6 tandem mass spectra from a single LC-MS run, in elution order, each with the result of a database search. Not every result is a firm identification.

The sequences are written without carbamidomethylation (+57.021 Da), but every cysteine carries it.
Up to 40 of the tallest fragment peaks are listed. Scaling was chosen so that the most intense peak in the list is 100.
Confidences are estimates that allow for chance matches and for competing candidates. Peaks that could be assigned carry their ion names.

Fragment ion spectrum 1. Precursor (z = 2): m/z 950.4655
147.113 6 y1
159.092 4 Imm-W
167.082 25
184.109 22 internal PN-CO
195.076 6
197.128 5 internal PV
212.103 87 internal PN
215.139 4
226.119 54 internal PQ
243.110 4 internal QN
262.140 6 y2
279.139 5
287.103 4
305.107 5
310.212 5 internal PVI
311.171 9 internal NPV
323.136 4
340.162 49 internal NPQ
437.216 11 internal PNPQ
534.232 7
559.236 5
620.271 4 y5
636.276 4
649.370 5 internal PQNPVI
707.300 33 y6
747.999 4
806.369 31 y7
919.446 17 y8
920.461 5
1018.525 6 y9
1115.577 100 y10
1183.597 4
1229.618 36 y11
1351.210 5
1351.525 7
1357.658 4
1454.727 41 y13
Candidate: FSPNPQNPVIVSS(fo)GWDK (confidence 80%)

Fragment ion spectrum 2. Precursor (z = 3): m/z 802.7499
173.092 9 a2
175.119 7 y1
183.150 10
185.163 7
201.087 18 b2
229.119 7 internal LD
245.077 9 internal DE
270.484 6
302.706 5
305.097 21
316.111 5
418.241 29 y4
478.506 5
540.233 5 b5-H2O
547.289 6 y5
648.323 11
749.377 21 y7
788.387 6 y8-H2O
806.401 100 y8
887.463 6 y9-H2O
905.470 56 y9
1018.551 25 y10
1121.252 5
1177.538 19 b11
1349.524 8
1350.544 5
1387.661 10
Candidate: EALDEAGFKDTPIIVGTTEGSVR at M+1 (confidence 90%)
Mods: none
Elemental formula: C104H169N27O38
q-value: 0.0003
Organism: Sordaria macrospora

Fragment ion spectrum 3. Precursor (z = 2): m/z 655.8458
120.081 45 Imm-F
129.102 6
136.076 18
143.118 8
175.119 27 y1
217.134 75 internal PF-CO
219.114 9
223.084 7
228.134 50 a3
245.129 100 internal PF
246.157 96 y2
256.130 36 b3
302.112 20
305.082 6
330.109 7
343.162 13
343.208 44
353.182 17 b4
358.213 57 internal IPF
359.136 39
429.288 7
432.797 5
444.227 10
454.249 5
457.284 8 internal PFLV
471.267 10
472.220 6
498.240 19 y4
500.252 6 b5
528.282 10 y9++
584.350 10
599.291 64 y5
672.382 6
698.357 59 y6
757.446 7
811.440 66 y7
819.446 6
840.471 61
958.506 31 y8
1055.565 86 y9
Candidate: (fo)-GGIPFLVTHDAR (confidence 80%)

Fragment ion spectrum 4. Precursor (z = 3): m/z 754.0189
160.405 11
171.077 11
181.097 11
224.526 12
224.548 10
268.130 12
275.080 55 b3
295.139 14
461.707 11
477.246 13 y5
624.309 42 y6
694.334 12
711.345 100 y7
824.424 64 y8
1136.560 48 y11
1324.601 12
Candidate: GGCIWTYPTSPSQISFSAGSR at M+1 (confidence 85%) / GGCIWTYPTSPSQ(deam)ISFSAGSR (confidence 5%)
Mods: only the fixed ones
Elemental formula: C99H147N27O32S
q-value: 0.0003
Organism: Sordaria macrospora

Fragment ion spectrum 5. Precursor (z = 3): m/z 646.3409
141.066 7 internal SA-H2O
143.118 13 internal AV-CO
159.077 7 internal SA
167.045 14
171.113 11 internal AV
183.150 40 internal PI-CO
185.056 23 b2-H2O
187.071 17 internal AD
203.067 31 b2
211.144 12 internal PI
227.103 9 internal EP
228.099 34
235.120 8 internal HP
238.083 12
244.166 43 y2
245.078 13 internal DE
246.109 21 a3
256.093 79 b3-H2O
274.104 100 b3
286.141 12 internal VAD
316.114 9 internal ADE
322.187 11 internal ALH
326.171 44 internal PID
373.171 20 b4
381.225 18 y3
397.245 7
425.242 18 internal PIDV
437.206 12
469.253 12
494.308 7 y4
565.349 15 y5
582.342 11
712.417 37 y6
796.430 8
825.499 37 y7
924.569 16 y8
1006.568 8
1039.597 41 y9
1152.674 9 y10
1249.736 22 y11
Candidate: (fo)-SSAVADEPIDVLFALHPK (confidence 80%)

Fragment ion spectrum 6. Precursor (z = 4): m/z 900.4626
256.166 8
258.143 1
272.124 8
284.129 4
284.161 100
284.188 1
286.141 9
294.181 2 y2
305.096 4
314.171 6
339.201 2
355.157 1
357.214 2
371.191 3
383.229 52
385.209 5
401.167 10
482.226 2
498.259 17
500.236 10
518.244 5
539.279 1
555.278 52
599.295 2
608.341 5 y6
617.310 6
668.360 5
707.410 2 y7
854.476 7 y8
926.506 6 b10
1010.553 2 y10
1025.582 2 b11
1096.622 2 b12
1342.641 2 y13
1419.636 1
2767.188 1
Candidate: LPVVNFAAGGVATPADAALM(ox)MELGCDGVFVGSGIFK at M+1 (confidence 45%) / LPVVNFAAGGVATPADAALMM(ox)ELGCDGVFVGSGIFK at M+1 (confidence 45%)
Organism: Sordaria macrospora

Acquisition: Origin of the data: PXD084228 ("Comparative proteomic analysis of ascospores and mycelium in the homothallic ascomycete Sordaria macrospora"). The sample was sourced from Sordaria macrospora. Sample details: genotype: wild type; medium: SWG medium. The proteins underwent trypsin digestion. The measurements used Q Exactive HF as the mass spectrometer and HCD for fragmentation.